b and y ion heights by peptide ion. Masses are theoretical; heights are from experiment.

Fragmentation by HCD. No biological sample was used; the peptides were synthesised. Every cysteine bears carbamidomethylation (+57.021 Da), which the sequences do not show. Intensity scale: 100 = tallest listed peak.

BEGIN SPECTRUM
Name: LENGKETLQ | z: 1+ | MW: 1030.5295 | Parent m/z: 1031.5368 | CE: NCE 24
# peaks
(414.198 4) (b4+),
(542.293 14) (b5+),
(618.346 6) (y5+),
(671.336 32) (b6+),
(772.384 31) (b7+),
(789.410 17) (y7+),
(885.468 100) (b8+),
(918.453 4) (y8+)
END SPECTRUM

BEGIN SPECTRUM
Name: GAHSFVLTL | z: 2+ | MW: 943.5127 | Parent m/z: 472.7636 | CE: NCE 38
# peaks
(129.066 1) (b2+),
(132.102 90) (y1+),
(233.150 100) (y2+),
(266.125 58) (b3+),
(353.157 60) (b4+),
(500.225 63) (b5+),
(599.294 90) (b6+),
(712.378 14) (b7+),
(813.425 1) (b8+)
END SPECTRUM

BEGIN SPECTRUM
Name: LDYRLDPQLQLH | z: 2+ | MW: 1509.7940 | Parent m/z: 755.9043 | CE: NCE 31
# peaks
(156.077 100) (y1+),
(229.118 2) (b2+),
(269.161 32) (y2+),
(397.219 8) (y3+),
(501.256 13) (b8++),
(510.303 4) (y4+),
(548.283 25) (b4+),
(557.798 10) (b9++),
(621.828 6) (b10++),
(641.849 60) (y10++),
(661.367 2) (b5+),
(678.370 2) (b11++),
(735.415 30) (y6+),
(776.394 54) (b6+),
(850.442 2) (y7+),
(873.446 2) (b7+),
(963.526 2) (y8+),
(1001.505 18) (b8+),
(1114.589 14) (b9+),
(1242.648 23) (b10+),
(1355.732 26) (b11+)
END SPECTRUM

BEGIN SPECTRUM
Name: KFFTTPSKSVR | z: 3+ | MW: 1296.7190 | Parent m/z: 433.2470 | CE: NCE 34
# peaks
(175.119 64) (y1+),
(245.161 4) (y4++),
(274.187 7) (y2+),
(276.171 7) (b2+),
(288.677 5) (y5++),
(337.203 100) (y6++),
(361.219 63) (y3+),
(361.697 2) (b6++),
(387.727 27) (y7++),
(423.239 5) (b3+),
(438.251 11) (y8++),
(469.261 16) (b8++),
(489.314 30) (y4+),
(511.785 21) (y9++),
(524.287 7) (b4+),
(576.346 45) (y5+),
(585.319 16) (y10++),
(625.334 7) (b5+),
(673.399 91) (y6+),
(774.447 18) (y7+),
(875.495 29) (y8+),
(1022.563 2) (y9+)
END SPECTRUM

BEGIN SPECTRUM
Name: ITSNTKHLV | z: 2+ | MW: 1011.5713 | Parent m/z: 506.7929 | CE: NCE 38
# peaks
(118.086 12) (y1+),
(215.139 38) (b2+),
(231.170 29) (y2+),
(368.229 100) (y3+),
(399.727 18) (y7++),
(450.251 16) (y8++),
(496.324 12) (y4+),
(597.372 15) (y5+),
(711.415 12) (y6+),
(782.416 37) (b7+),
(798.447 53) (y7+),
(899.495 29) (y8+)
END SPECTRUM

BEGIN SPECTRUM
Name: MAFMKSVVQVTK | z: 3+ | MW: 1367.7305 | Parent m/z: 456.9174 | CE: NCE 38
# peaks
(147.113 61) (y1+),
(203.085 46) (b2+),
(248.160 92) (y2+),
(347.229 49) (y3+),
(350.153 32) (b3+),
(444.779 17) (y8++),
(475.287 43) (y4+),
(510.300 11) (y9++),
(574.356 49) (y5+),
(583.834 5) (y10++),
(619.352 7) (y11++),
(673.424 24) (y6+),
(696.321 5) (b6+),
(760.456 100) (y7+),
(795.389 2) (b7+),
(888.551 41) (y8+),
(1019.592 14) (y9+)
END SPECTRUM

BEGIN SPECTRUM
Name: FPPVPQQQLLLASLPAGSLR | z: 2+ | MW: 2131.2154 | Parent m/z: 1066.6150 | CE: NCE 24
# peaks
(175.119 6) (y1+),
(245.128 35) (b2+),
(342.181 24) (b3+),
(441.250 100) (b4+),
(600.346 59) (y6+),
(713.430 18) (y7+),
(800.462 24) (y8+),
(846.494 71) (y16++),
(871.500 29) (y9+),
(944.554 53) (y18++),
(984.584 18) (y10+),
(993.081 71) (y19++),
(1035.562 6) (b9+),
(1097.668 12) (y11+),
(1148.646 6) (b10+),
(1210.752 6) (y12+),
(1261.730 12) (b11+),
(1332.767 12) (b12+),
(1338.810 6) (y13+),
(1466.869 6) (y14+),
(1532.884 12) (b14+),
(1691.980 88) (y16+),
(1888.101 24) (y18+)
END SPECTRUM

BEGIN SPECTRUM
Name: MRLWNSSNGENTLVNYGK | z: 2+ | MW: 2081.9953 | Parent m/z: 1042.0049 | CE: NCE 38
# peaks
(147.113 27) (y1+),
(204.134 100) (y2+),
(288.149 18) (b2+),
(367.198 77) (y3+),
(401.233 6) (b3+),
(481.241 51) (y4+),
(580.309 20) (y5+),
(587.312 18) (b4+),
(588.267 6) (b10++),
(693.393 6) (y6+),
(695.812 32) (b12++),
(701.355 28) (b5+),
(788.387 6) (b6+),
(875.419 16) (b7+),
(989.462 25) (b8+),
(1046.484 15) (b9+),
(1175.526 36) (b10+),
(1289.569 19) (b11+),
(1390.617 17) (b12+),
(1503.701 19) (b13+)
END SPECTRUM

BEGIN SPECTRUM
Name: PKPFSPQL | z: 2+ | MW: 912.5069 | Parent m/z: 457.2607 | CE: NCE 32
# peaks
(132.102 58) (y1+),
(226.155 100) (b2+),
(260.160 19) (y2+),
(323.208 18) (b3+),
(327.684 51) (b6++),
(357.213 98) (y3+),
(391.713 37) (b7++),
(444.245 20) (y4+),
(557.308 67) (b5+),
(654.361 22) (b6+),
(688.366 30) (y6+),
(782.420 31) (b7+),
(816.461 18) (y7+)
END SPECTRUM